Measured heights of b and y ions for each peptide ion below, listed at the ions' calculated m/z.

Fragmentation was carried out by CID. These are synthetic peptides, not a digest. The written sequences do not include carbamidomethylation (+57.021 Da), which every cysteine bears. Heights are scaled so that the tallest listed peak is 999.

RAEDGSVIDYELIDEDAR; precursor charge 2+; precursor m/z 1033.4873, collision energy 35
[1909.866] 40 "y17+"
[1891.856] 40 "b17+"
[1838.829] 10 "y16+"
[1820.818] 549 "b16+"
[1709.786] 30 "y15+"
[1705.792] 50 "b15+"
[1594.760] 849 "y14+"
[1576.749] 440 "b14+"
[1537.738] 20 "y13+"
[1461.722] 90 "b13+"
[1450.706] 20 "y12+"
[1351.638] 40 "y11+"
[1348.638] 60 "b12+"
[1238.554] 80 "y10+"
[1235.554] 160 "b11+"
[1123.527] 989 "y9+"
[1106.511] 40 "b10+"
[960.463] 50 "y8+"
[955.437] 20 "y17++"
[946.431] 20 "b17++"
[943.448] 999 "b9+"
[919.918] 20 "y16++"
[910.913] 10 "b16++"
[855.397] 10 "y15++"
[853.399] 10 "b15++"
[831.421] 120 "y7+"
[828.421] 70 "b8+"
[718.337] 20 "y6+"
[715.337] 20 "b7+"
[616.269] 10 "b6+"
[605.253] 50 "y5+"
[490.226] 190 "y4+"
[472.215] 529 "b4+"
[361.183] 20 "y3+"
[357.188] 60 "b3+"

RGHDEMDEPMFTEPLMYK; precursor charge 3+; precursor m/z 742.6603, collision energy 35
[1575.620] 10 "b13+"
[1500.675] 10 "y12+"
[1385.648] 30 "y11+"
[1345.530] 20 "b11+"
[1256.605] 230 "y10+"
[1198.462] 150 "b10+"
[1159.553] 150 "y9+"
[1040.434] 190 "b17++"
[1035.436] 10 "y17++"
[1028.512] 639 "y8+"
[1006.926] 20 "y16++"
[970.368] 999 "b8+"
[958.902] 350 "b16++"
[893.382] 150 "b15++"
[881.444] 779 "y7+"
[880.883] 40 "y14++"
[841.326] 210 "b7+"
[836.840] 20 "b14++"
[816.361] 40 "y13++"
[788.314] 529 "b13++"
[780.396] 390 "y6+"
[726.299] 120 "b6+"
[723.792] 380 "b12++"
[693.328] 80 "y11++"
[673.269] 799 "b11++"
[651.353] 519 "y5+"
[628.806] 889 "y10++"
[599.734] 779 "b10++"
[595.258] 80 "b5+"
[580.280] 30 "y9++"
[554.301] 20 "y4+"
[534.214] 869 "b9++"
[514.760] 100 "y8++"
[485.688] 460 "b8++"
[466.216] 100 "b4+"
[441.217] 70 "y3+"
[421.167] 430 "b7++"
[363.653] 30 "b6++"
[351.189] 20 "b3+"
[310.176] 100 "y2+"
[298.133] 40 "b5++"
[233.611] 40 "b4++"

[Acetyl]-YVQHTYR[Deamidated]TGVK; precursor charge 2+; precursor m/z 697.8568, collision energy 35
[1248.601] 240 "b10+"
[1189.632] 20 "y10+"
[1149.532] 120 "b9+"
[1092.511] 70 "b8+"
[1090.564] 260 "y9+"
[991.463] 100 "b7+"
[962.505] 889 "y8+"
[834.378] 190 "b6+"
[825.446] 779 "y7+"
[724.399] 330 "y6+"
[671.315] 390 "b5+"
[624.804] 90 "b10++"
[595.320] 669 "y10++"
[575.270] 80 "b9++"
[570.267] 410 "b4+"
[561.336] 120 "y5+"
[546.759] 40 "b8++"
[545.786] 180 "y9++"
[496.235] 20 "b7++"
[481.756] 340 "y8++"
[433.208] 50 "b3+"
[404.250] 999 "y4+"
[305.150] 220 "b2+"
[303.203] 150 "y3+"
[246.181] 20 "y2+"

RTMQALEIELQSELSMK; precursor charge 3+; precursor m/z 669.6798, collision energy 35
[1185.630] 20 "b10+"
[1177.613] 20 "y10+"
[1072.546] 130 "b9+"
[1064.529] 70 "y9+"
[943.503] 90 "b8+"
[935.487] 140 "y8+"
[930.963] 260 "b16++"
[865.443] 300 "b15++"
[830.419] 150 "b7+"
[822.403] 999 "y7+"
[809.921] 20 "y14++"
[765.385] 310 "b13++"
[710.374] 20 "y12++"
[701.376] 200 "b6+"
[694.344] 310 "y6+"
[657.348] 470 "b11++"
[653.832] 30 "y11++"
[607.312] 140 "y5+"
[593.318] 400 "b10++"
[589.310] 90 "y10++"
[588.292] 70 "b5+"
[536.776] 310 "b9++"
[532.768] 20 "y9++"
[517.255] 20 "b4+"
[478.269] 140 "y4+"
[472.255] 120 "b8++"
[468.247] 60 "y8++"
[415.713] 30 "b7++"
[411.705] 30 "y7++"
[365.185] 340 "y3+"
[351.192] 20 "b6++"
[347.676] 50 "y6++"
[278.153] 60 "y2+"

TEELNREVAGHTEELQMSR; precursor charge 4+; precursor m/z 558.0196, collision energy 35
[918.940] 20 "b16++"
[854.910] 60 "b15++"
[798.368] 110 "b14++"
[763.377] 20 "y6+"
[743.368] 20 "b6+"
[710.008] 100 "y18+++"
[679.330] 40 "y12++"
[666.994] 999 "y17+++"
[634.334] 10 "y5+"
[629.796] 80 "y11++"
[623.979] 110 "y16+++"
[618.802] 20 "b11++"
[612.962] 20 "b16+++"
[594.277] 10 "y10++"
[587.267] 20 "b5+"
[586.285] 60 "y15+++"
[570.276] 10 "b15+++"
[548.270] 20 "y14+++"
[532.581] 30 "b14+++"
[521.762] 20 "b9++"
[521.250] 70 "y4+"
[497.237] 10 "y8++"
[489.567] 10 "b13+++"
[486.243] 20 "b8++"
[473.224] 20 "b4+"
[436.709] 30 "b7++"
[393.191] 80 "y3+"
[372.188] 10 "b6++"
[360.140] 20 "b3+"
[262.151] 10 "y2+"
[231.098] 80 "b2+"

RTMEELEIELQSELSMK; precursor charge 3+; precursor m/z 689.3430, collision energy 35
[1372.678] 10 "b11+"
[1244.619] 60 "b10+"
[1177.613] 40 "y10+"
[1131.535] 300 "b9+"
[1064.529] 110 "y9+"
[1002.492] 190 "b8+"
[960.458] 290 "b16++"
[935.487] 190 "y8+"
[904.936] 20 "y15++"
[894.938] 350 "b15++"
[889.408] 280 "b7+"
[851.422] 999 "b14++"
[839.416] 10 "y14++"
[822.403] 380 "y7+"
[794.880] 490 "b13++"
[760.366] 100 "b6+"
[730.359] 270 "b12++"
[694.344] 50 "y6+"
[653.832] 70 "y11++"
[647.282] 60 "b5+"
[622.813] 589 "b10++"
[607.312] 220 "y5+"
[589.310] 110 "y10++"
[566.271] 559 "b9++"
[532.768] 60 "y9++"
[518.239] 20 "b4+"
[501.750] 180 "b8++"
[478.269] 220 "y4+"
[468.247] 70 "y8++"
[445.208] 50 "b7++"
[411.705] 20 "y7++"
[380.687] 20 "b6++"
[365.185] 480 "y3+"
[278.153] 110 "y2+"
[259.623] 20 "b4++"

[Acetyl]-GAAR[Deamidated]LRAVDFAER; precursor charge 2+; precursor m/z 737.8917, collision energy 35
[1300.664] 100 "b12+"
[1171.622] 30 "b11+"
[1100.585] 30 "b10+"
[963.501] 20 "y8+"
[953.516] 829 "b9+"
[838.489] 40 "b8+"
[807.400] 60 "y7+"
[668.384] 20 "b6+"
[637.294] 40 "y5+"
[617.339] 10 "y10++"
[538.796] 20 "y9++"
[522.267] 999 "y4+"
[375.199] 10 "y3+"
[242.114] 10 "b3+"

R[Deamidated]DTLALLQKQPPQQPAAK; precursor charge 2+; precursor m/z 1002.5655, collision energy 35
[1618.891] 50 "b14+"
[1517.880] 30 "y14+"
[1490.833] 20 "b13+"
[1446.843] 70 "y13+"
[1333.759] 140 "y12+"
[1265.721] 10 "b11+"
[1220.675] 130 "y11+"
[1168.668] 300 "b10+"
[1092.616] 170 "y10+"
[1040.610] 30 "b9+"
[964.521] 120 "y9+"
[929.513] 30 "b17++"
[924.023] 589 "y17++"
[912.515] 30 "b8+"
[893.994] 10 "b16++"
[866.509] 320 "y16++"
[858.476] 10 "b15++"
[836.462] 999 "y8+"
[815.986] 20 "y15++"
[809.949] 10 "b14++"
[784.456] 10 "b7+"
[759.444] 20 "y14++"
[739.410] 60 "y7+"
[723.925] 30 "y13++"
[671.372] 10 "b6+"
[610.841] 10 "y11++"
[514.298] 40 "y5+"
[386.240] 110 "y4+"

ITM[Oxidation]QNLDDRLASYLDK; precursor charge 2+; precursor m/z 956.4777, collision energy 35
[1765.843] 130 "b15+"
[1650.816] 200 "b14+"
[1550.781] 40 "y13+"
[1537.732] 200 "b13+"
[1422.722] 90 "y12+"
[1374.668] 110 "b12+"
[1308.679] 70 "y11+"
[1287.636] 370 "b11+"
[1216.599] 90 "b10+"
[1195.595] 150 "y10+"
[1103.515] 50 "b9+"
[1080.568] 549 "y9+"
[965.541] 400 "y8+"
[947.414] 999 "b8+"
[899.936] 80 "y15++"
[883.425] 250 "b15++"
[849.412] 140 "y14++"
[832.387] 160 "b7+"
[825.911] 50 "b14++"
[809.440] 60 "y7+"
[775.894] 60 "y13++"
[769.369] 50 "b13++"
[717.360] 50 "b6+"
[711.865] 30 "y12++"
[696.356] 60 "y6+"
[654.843] 20 "y11++"
[644.322] 40 "b11++"
[625.319] 260 "y5+"
[608.803] 20 "b10++"
[604.276] 50 "b5+"
[540.788] 10 "y9++"
[538.287] 70 "y4+"
[490.233] 20 "b4+"
[375.224] 90 "y3+"
[362.174] 10 "b3+"

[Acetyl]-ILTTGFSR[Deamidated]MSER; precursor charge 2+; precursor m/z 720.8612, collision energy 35
[1172.536] 140 "y10+"
[1137.561] 220 "b10+"
[1071.489] 360 "y9+"
[1050.529] 539 "b9+"
[970.441] 739 "y8+"
[913.420] 270 "y7+"
[766.351] 480 "y6+"
[762.403] 460 "b7+"
[679.319] 639 "y5+"
[675.371] 999 "b6+"
[643.314] 589 "y11++"
[586.772] 679 "y10++"
[536.248] 180 "y9++"
[528.303] 270 "b5+"
[525.768] 110 "b9++"
[522.234] 619 "y4+"
[485.724] 20 "y8++"
[471.281] 130 "b4+"
[457.213] 50 "y7++"
[391.194] 350 "y3+"
[370.234] 180 "b3+"
[304.162] 260 "y2+"
[269.186] 50 "b2+"

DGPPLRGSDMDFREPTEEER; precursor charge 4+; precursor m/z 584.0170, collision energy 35
[895.427] 10 "b9+"
[849.357] 40 "y14++"
[777.330] 70 "y12++"
[740.011] 10 "y19+++"
[722.836] 10 "b13++"
[721.004] 340 "y18+++"
[719.817] 110 "y11++"
[688.653] 999 "y17+++"
[656.302] 90 "y16+++"
[654.297] 300 "y10++"
[644.785] 10 "b12++"
[618.608] 60 "y15+++"
[596.783] 220 "y9++"
[571.251] 130 "b11++"
[566.574] 40 "y14+++"
[562.247] 60 "y4+"
[557.591] 10 "b15+++"
[523.249] 30 "y8++"
[518.556] 20 "y12+++"
[513.737] 30 "b10++"
[480.245] 50 "b5+"
[448.217] 20 "b9++"
[433.204] 20 "y3+"
[304.162] 10 "y2+"
[270.108] 20 "b3+"

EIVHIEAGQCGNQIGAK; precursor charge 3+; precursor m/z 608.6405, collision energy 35
[1137.536] 20 "b10+"
[1032.489] 30 "y10+"
[977.505] 130 "b9+"
[975.468] 20 "y9+"
[849.446] 150 "b8+"
[847.936] 270 "y16++"
[847.409] 999 "y8+"
[839.404] 519 "b16++"
[803.886] 200 "b15++"
[792.425] 190 "b7+"
[791.394] 330 "y15++"
[775.375] 749 "b14++"
[741.860] 60 "y14++"
[721.388] 200 "b6+"
[718.833] 360 "b13++"
[687.378] 969 "y7+"
[673.330] 100 "y13++"
[654.804] 110 "b12++"
[630.357] 220 "y6+"
[616.788] 20 "y12++"
[597.782] 360 "b11++"
[592.345] 480 "b5+"
[569.271] 529 "b10++"
[552.267] 619 "y11++"
[516.748] 200 "y10++"
[516.314] 440 "y5+"
[489.256] 460 "b9++"
[488.237] 310 "y9++"
[479.261] 110 "b4+"
[425.227] 50 "b8++"
[424.208] 689 "y8++"
[396.716] 30 "b7++"
[388.255] 320 "y4+"
[344.193] 60 "y7++"
[342.202] 30 "b3+"
[315.682] 50 "y6++"
[296.676] 20 "b5++"
[275.171] 300 "y3+"
[258.661] 10 "y5++"
[243.134] 40 "b2+"
[240.134] 10 "b4++"
[218.150] 90 "y2+"

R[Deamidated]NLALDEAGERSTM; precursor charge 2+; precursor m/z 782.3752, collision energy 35
[1406.658] 100 "y13+"
[1313.644] 40 "b12+"
[1292.615] 60 "y12+"
[1226.612] 230 "b11+"
[1179.531] 280 "y11+"
[1108.494] 290 "y10+"
[1070.511] 100 "b10+"
[995.410] 619 "y9+"
[941.469] 70 "b9+"
[884.447] 160 "b8+"
[880.383] 350 "y8+"
[813.410] 20 "b7+"
[751.340] 889 "y7+"
[707.850] 999 "b13++"
[703.833] 120 "y13++"
[684.367] 180 "b6+"
[680.303] 599 "y6+"
[657.326] 180 "b12++"
[646.811] 80 "y12++"
[623.282] 90 "y5+"
[613.810] 130 "b11++"
[590.269] 50 "y11++"
[554.751] 120 "y10++"
[535.759] 110 "b10++"
[498.209] 30 "y9++"
[494.239] 250 "y4+"
[471.238] 60 "b9++"
[456.257] 80 "b4+"
[442.727] 10 "b8++"
[440.695] 150 "y8++"
[407.209] 10 "b7++"
[385.219] 110 "b3+"
[376.174] 10 "y7++"
[338.138] 90 "y3+"
[272.135] 50 "b2+"

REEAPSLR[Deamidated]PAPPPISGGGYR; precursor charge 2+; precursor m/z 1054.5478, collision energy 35
[1951.987] 10 "y19+"
[1933.977] 40 "b19+"
[1822.945] 30 "y18+"
[1713.892] 10 "b17+"
[1693.902] 150 "y17+"
[1622.865] 50 "y16+"
[1599.849] 10 "b15+"
[1525.812] 10 "y15+"
[1512.817] 40 "b14+"
[1438.780] 20 "y14+"
[1325.696] 30 "y13+"
[1205.627] 10 "b11+"
[1168.611] 589 "y12+"
[1108.575] 250 "b10+"
[1071.558] 70 "y11+"
[1037.537] 999 "b9+"
[1000.521] 340 "y10+"
[976.497] 90 "y19++"
[967.492] 40 "b19++"
[940.485] 230 "b8+"
[911.976] 20 "y18++"
[903.468] 40 "y9+"
[857.450] 10 "b17++"
[811.936] 30 "y16++"
[806.416] 50 "y8+"
[800.428] 30 "b15++"
[783.400] 90 "b7+"
[763.410] 10 "y15++"
[756.912] 20 "b14++"
[670.315] 30 "b6+"
[663.352] 20 "y13++"
[651.844] 20 "b12++"
[596.279] 30 "y6+"
[584.809] 10 "y12++"
[583.283] 20 "b5+"
[509.247] 50 "y5+"
[486.231] 130 "b4+"
[452.225] 30 "y4+"
[415.194] 260 "b3+"